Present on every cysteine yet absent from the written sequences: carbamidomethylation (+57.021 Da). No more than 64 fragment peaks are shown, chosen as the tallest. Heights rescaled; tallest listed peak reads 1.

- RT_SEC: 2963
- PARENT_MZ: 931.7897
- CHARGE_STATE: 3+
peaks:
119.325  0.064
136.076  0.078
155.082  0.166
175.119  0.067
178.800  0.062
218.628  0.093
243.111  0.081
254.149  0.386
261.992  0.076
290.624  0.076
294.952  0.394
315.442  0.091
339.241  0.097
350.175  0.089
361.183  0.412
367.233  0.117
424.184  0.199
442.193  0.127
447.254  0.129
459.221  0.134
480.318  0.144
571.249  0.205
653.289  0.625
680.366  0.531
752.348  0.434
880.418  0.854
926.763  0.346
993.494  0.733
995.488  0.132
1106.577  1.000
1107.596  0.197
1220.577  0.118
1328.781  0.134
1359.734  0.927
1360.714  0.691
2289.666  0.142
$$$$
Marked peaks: 136.076 = imm Y; 175.119 = y1; 1107.596 = y9
Candidates:
1. PSWRTEDEIQAVCNILQ(deam)VLDSYR: 40%
2. PSWRTEDEIQAVCN(deam)ILQVLDSYR: 5%
The peaks do not settle the modification site.
Neutral mass: 2792.347 Da

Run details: The sample was taken from Homo sapiens. Protease: trypsin. The fragments were produced by HCD.